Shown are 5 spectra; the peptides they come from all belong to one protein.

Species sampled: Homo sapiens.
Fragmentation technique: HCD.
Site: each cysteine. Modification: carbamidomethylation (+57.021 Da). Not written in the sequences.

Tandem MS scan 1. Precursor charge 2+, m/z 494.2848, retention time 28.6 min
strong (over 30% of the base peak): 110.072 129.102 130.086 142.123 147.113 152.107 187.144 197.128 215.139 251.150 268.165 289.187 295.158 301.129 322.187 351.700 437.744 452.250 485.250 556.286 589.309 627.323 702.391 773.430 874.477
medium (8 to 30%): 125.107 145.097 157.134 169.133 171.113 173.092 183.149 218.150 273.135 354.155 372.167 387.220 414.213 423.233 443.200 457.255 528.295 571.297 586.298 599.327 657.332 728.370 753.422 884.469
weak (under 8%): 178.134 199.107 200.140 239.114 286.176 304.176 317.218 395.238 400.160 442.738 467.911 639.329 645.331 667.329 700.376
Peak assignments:
mz,ion
147.11,y1 +K
218.15,y2 +A
289.19,y3 +A
452.25,y4 +Y
589.31,y5 +H
295.16,y5^2+
702.39,y6 +L
351.70,y6^2+
773.43,y7 +A
387.22,y7^2+
874.48,y8 +T
437.74,y8^2+
215.14,b2 +LT
286.18,b3 +A
129.10,y1-H2O
130.09,y1-NH3
200.14,y2-H2O
197.13,b2-H2O
268.17,b3-H2O
187.14,a2
145.10,int TA-CO
173.09,int TA
251.15,int LH
273.14,int HY-CO
301.13,int HY
322.19,int ALH
372.17,int HYA
414.21,int LHY
423.23,int TALH
485.25,int ALHY
110.07,imm(H)
Candidates: {"LTALHYAAK": 0.99}

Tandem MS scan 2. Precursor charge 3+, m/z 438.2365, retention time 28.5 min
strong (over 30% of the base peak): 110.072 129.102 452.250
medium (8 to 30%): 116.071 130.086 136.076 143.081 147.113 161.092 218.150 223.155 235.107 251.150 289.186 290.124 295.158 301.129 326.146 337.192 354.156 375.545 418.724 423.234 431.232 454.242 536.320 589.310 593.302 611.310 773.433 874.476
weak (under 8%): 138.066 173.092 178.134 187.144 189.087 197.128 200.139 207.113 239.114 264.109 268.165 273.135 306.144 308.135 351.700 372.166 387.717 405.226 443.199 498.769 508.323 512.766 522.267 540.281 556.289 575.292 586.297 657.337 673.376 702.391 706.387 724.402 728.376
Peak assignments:
mz,ion
147.11,y1 +K
218.15,y2 +A
289.19,y3 +A
452.25,y4 +Y
589.31,y5 +H
295.16,y5^2+
702.39,y6 +L
351.70,y6^2+
773.43,y7 +A
874.48,y8 +T
375.55,y10^3+ +HL
189.09,b2 +ST
326.15,b3 +H
540.28,b5 +LT
611.31,b6 +A
724.40,b7 +L
431.23,b8^2+ +H
512.77,b9^2+ +Y
129.10,y1-H2O
130.09,y1-NH3
200.14,y2-H2O
308.14,b3-H2O
522.27,b5-H2O
593.30,b6-H2O
706.39,b7-H2O
161.09,a2
143.08,int AA
173.09,int TA
207.11,int YA-CO
223.16,int HL-CO
235.11,int YA
239.11,int TH
251.15,int HL
273.14,int HY-CO
301.13,int HY
306.14,int YAA
372.17,int HYA
423.23,int HLTA
110.07,imm(H)
136.08,imm(Y)
Candidates: {"STHLTALHYAAK": 0.99}

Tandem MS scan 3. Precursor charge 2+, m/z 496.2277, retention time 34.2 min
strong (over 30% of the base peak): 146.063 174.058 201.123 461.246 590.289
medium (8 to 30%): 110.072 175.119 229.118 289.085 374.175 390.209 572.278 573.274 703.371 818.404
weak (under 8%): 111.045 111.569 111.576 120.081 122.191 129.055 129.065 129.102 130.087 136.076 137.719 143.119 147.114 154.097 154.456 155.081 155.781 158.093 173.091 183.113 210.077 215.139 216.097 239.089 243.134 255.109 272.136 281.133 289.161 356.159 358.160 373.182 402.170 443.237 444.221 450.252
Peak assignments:
mz,ion
175.12,y1 +R
289.16,y2 +N
390.21,y3 +T
461.25,y4 +A
590.29,y5 +E
703.37,y6 +I
818.40,y7 +D
174.06,b1 +[+42.0106]-M
289.09,b2 +D
402.17,b3 +I
158.09,y1-NH3
272.14,y2-NH3
373.18,y3-NH3
443.24,y4-H2O
444.22,y4-NH3
572.28,y5-H2O
146.06,a1
374.18,a3
155.08,int AT-H2O
173.09,int AT
201.12,int DI-CO
215.14,int IE-CO
216.10,int TN
229.12,int DI
243.13,int IE
358.16,int DIE
Candidates: {"[+42.0106]-MDIEATNR": 0.99}

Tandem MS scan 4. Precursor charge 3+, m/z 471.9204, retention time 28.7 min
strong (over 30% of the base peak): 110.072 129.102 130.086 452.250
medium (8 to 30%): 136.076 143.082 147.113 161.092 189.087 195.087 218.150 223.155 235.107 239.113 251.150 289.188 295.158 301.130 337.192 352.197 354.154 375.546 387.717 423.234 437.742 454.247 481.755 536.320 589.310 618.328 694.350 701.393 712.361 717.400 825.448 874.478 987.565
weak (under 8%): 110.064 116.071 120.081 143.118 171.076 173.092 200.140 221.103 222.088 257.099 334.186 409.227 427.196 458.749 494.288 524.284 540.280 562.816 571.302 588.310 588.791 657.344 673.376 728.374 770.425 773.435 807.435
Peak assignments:
mz,ion
147.11,y1 +K
218.15,y2 +A
289.19,y3 +A
452.25,y4 +Y
589.31,y5 +H
295.16,y5^2+
773.44,y7 +AL
874.48,y8 +T
437.74,y8^2+
987.57,y9 +L
494.29,y9^2+
562.82,y10^2+ +H
375.55,y10^3+
409.23,y11^3+ +T
189.09,b2 +TS
427.20,b4 +TH
540.28,b5 +L
712.36,b7 +TA
825.45,b8 +L
481.76,b9^2+ +H
129.10,y1-H2O
130.09,y1-NH3
200.14,y2-H2O
171.08,b2-H2O
694.35,b7-H2O
807.44,b8-H2O
161.09,a2
143.08,int AA
173.09,int TA
221.10,int TH-H2O
223.16,int HL-CO
235.11,int YA
239.11,int TH
251.15,int HL
301.13,int HY
334.19,int THL-H2O
352.20,int THL
423.23,int HLTA
110.07,imm(H)
136.08,imm(Y)
Candidates: {"TSTHLTALHYAAK": 0.99}

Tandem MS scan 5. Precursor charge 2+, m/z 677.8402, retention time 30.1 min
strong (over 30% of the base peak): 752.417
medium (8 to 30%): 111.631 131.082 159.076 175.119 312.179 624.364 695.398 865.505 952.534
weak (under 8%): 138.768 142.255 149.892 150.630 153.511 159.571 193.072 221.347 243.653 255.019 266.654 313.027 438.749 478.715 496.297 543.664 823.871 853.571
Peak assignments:
mz,ion
175.12,y1 +R
312.18,y2 +H
496.30,y4 +AL
624.36,y5 +Q
695.40,y6 +A
752.42,y7 +G
865.51,y8 +L
952.53,y9 +S
159.08,b2 +SA
131.08,a2
Candidates: {"SAEDSLGAQALHR": 0.99}

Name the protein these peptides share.
Ankyrin repeat domain-containing protein 16 (ANKRD16, Q6P6B7).

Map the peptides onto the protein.
MDIEATNR (62-69), SAEDSLGAQALHR (233-245), TSTHLTALHYAAK (271-283), STHLTALHYAAK (272-283), LTALHYAAK (275-283).

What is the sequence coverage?
34 of its 361 residues (9%).